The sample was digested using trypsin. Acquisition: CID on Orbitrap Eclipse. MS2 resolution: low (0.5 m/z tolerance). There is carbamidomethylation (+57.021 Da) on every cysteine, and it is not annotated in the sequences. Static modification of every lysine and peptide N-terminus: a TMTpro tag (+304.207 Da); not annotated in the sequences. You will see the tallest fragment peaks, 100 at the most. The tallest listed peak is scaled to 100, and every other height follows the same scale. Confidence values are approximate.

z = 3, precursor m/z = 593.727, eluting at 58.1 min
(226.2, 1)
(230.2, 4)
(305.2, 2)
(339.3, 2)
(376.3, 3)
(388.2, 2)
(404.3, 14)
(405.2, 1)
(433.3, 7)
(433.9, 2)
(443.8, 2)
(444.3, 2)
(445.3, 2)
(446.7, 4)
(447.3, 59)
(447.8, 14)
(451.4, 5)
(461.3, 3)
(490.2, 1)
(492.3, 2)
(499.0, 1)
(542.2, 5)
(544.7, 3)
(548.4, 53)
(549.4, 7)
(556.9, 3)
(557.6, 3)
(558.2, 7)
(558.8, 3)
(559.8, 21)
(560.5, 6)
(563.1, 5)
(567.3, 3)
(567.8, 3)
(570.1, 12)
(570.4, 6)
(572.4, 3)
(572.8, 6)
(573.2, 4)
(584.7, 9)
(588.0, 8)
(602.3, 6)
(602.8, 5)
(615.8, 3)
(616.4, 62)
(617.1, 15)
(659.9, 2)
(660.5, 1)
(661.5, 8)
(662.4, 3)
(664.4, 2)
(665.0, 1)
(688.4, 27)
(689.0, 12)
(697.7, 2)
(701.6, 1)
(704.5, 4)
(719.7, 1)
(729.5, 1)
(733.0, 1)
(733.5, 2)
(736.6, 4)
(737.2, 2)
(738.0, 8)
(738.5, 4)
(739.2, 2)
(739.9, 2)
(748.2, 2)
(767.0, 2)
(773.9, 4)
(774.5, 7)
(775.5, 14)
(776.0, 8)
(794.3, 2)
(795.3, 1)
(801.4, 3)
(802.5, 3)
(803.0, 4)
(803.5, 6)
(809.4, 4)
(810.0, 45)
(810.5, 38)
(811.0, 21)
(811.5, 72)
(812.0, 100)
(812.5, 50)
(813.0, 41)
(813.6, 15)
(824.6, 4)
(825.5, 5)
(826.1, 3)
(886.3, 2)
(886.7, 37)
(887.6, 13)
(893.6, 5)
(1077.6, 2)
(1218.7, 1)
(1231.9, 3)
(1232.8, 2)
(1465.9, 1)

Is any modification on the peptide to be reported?
No, nothing to report.

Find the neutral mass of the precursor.
1778.159 Da. Working: subtract the proton mass 1.00728 from the m/z, then multiply by 3.

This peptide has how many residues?
8 residues in total.

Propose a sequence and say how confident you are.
{"VGKPQLPK": 0.99}

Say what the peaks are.
y1 (451.4), y2 (548.4), y3 (661.5), y5 (886.7), y7++ (688.4), b1 (404.3), b2 (461.3), b3 (893.6), b3++ (447.3), b5++ (559.8), b6 (1231.9), b6++ (616.4), a1 (376.3), b1 M+1 (405.2), y2 M+1 (549.4), y3 M+1 (662.4), y5 M+1 (887.6), b6 M+1 (1232.8)

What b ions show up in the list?
b1, b2, b3, b5 and b6.

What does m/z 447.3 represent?
m/z 447.3 is identified as b3++, representing the first 3 residues (VGK), charge 2+.

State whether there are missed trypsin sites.
No site was missed.